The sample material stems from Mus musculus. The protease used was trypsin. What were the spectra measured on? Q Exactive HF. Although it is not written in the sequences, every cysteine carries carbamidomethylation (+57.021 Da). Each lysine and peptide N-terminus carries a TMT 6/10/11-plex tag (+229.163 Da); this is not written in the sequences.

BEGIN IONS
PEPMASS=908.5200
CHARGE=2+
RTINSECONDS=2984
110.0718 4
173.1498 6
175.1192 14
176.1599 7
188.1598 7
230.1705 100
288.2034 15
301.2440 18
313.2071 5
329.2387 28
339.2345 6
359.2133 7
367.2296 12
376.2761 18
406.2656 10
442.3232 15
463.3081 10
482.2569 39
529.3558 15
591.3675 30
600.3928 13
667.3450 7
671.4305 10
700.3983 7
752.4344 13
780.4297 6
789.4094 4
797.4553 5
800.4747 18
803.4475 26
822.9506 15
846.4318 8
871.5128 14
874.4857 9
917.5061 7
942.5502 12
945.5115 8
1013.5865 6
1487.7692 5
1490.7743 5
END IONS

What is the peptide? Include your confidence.
VLSAAEAAAPDGASK [secure, 99%]

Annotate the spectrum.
[(376.28, "y_1"), (463.31, "y_2"), (591.37, "y_4"), (803.45, "y_6"), (874.49, "y_7"), (329.24, "b_1"), (442.32, "b_2"), (529.36, "b_3"), (600.39, "b_4"), (671.43, "b_5"), (800.47, "b_6"), (871.51, "b_7"), (942.55, "b_8"), (1013.59, "b_9"), (301.24, "a_1"), (230.17, "whole tag")]